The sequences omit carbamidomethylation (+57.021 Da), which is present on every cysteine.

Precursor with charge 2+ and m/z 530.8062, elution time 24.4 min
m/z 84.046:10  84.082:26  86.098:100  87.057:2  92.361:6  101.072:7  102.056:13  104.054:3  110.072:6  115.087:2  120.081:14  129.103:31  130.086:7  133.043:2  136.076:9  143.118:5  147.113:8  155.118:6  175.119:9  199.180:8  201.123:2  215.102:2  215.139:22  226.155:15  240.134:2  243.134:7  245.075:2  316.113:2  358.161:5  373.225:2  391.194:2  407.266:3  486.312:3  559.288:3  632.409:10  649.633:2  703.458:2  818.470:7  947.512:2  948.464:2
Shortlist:
1. LEDAPKFLK - 99%
PTMs: none
Precursor error: +1.3 ppm
Matched intensity: 75%
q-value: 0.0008
Peak identities: y_1 (147.113) | y_3 (407.266) | y_5 (632.409) | y_6 (703.458) | y_7 (818.470) | y_8 (947.512) | b_2 (243.134) | b_3 (358.161) | y_1-H2O (129.103) | y_1-NH3 (130.086) | a_2 (215.139) | PK internal (226.155) | ED internal (245.075) | EDA internal (316.113) | PKF internal (373.225) | imm K-NH3 (84.082) | imm L/I (86.098) | imm E (102.056) | imm F (120.081)

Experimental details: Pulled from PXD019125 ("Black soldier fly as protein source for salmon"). Sample: Salmo salar. Recorded for this sample: material: skin mucus; time: 7 weeks of feeding. Digestion enzyme: trypsin. The fragmentation method was HCD, and the measurements were made on Q Exactive.